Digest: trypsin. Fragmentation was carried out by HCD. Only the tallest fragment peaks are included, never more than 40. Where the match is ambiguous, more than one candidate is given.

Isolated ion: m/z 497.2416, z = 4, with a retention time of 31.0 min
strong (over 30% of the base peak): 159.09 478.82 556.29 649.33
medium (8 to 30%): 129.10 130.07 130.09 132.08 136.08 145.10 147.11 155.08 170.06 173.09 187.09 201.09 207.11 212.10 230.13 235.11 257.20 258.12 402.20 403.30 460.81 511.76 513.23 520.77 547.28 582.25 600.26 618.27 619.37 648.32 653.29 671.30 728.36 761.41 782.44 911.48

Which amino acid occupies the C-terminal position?
K = lysine.

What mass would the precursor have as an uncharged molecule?
Neutral mass = 4 × (m/z − 1.00728) = 1984.937 Da.

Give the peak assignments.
{"y1-H2O": 129.10, "y1-NH3": 130.09, "Y immonium": 136.08, "a2": 145.10, "y1": 147.11, "b2-H2O": 155.08, "W immonium": 159.09, "b2": 173.09, "int(AE)": 201.09, "y2-H2O": 257.20, "int(AW)": 258.12, "b4": 402.20, "y3": 403.30, "y8-H2O++": 511.76, "b5-H2O": 513.23, "y8++": 520.77, "y9-H2O++": 547.28, "y9++": 556.29, "b6-H2O": 600.26, "b6": 618.27, "y5": 619.37, "y10++": 649.33, "b7-H2O": 671.30, "y12++": 728.36, "y6": 782.44, "y7": 911.48}

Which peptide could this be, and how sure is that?
ATQTESAWAEEYSEKKK
P(correct): 99%